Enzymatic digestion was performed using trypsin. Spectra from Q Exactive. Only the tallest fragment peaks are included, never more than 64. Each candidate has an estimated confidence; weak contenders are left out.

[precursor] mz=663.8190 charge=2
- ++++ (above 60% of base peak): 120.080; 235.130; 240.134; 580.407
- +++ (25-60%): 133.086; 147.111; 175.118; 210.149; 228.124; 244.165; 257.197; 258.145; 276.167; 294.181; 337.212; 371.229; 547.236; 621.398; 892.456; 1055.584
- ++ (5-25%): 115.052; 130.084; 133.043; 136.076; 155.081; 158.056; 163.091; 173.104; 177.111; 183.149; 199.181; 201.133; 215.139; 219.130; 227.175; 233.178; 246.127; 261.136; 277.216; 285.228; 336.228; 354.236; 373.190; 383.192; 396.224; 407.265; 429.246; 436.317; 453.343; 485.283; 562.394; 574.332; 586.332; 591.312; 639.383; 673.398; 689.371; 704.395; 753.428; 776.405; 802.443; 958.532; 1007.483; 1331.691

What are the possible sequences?
ATFDGMLISDTR (prob. 99%)

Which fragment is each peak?
y1 at 175.118 | y2 at 276.167 | y5 at 591.312 | y6 at 704.395 | y8 at 892.456 | y9 at 1007.483 | b2-H2O at 155.081 | immonium F at 120.080

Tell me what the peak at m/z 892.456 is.
What appears at m/z 892.456 is y8, namely the last 8 residues (GMLISDTR), charge 1+.

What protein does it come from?
Glucose/Sorbosone dehydrogenase domain-containing protein (LOC112275860, A0A2K1IK66, Physcomitrium patens), residues 68 to 79.